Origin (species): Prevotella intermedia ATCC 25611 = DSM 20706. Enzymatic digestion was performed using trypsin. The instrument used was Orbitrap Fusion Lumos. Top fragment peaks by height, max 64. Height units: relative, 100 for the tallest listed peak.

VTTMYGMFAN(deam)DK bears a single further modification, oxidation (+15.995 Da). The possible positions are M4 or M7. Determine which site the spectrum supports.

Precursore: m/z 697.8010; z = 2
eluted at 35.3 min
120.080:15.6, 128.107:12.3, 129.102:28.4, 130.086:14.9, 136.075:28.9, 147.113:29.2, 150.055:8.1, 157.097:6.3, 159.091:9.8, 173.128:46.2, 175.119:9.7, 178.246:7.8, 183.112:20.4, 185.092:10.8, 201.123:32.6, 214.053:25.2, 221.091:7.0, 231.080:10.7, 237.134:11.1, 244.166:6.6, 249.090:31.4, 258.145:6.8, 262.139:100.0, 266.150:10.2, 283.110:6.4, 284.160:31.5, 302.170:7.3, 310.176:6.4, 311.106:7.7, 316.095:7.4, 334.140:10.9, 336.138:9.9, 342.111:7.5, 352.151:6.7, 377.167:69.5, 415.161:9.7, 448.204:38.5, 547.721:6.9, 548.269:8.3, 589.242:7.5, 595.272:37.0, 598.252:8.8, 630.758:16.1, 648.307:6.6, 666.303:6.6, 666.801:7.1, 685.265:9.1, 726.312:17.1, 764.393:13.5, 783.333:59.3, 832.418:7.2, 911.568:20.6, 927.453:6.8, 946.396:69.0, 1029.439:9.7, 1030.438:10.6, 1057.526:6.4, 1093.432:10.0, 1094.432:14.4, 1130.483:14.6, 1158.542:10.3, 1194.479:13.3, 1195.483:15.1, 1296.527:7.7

The residue carrying it is M4: VTTM(ox)YGMFAN(deam)DK. A fit to y6 at 726.312, y7 at 783.333 and y8 at 946.396 is obtained with M4 and not with M7.

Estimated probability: 0.99
Identified fragments: F immonium = 120.080, y1-H2O = 129.102, y1-NH3 = 130.086, Y immonium = 136.075, y1 = 147.113, a2 = 173.128, b2-H2O = 183.112, b2 = 201.123, internal-YG = 221.091, internal-TM(ox)-H2O = 231.080, internal-TM(ox) = 249.090, y2 = 262.139, internal-M(ox)Y-CO = 283.110, b3-H2O = 284.160, b3 = 302.170, internal-M(ox)Y = 311.106, internal-FAN(deam) = 334.140, internal-GMF = 336.138, y3 = 377.167, y4 = 448.204, b5-CH4SO = 548.269, y5 = 595.272, y6 = 726.312, y7 = 783.333, y8 = 946.396, y9-CH4SO = 1029.439, y9-CH4SO iso1 = 1030.438, y9 = 1093.432, y10-CH4SO = 1130.483, y10 = 1194.479, y10 iso1 = 1195.483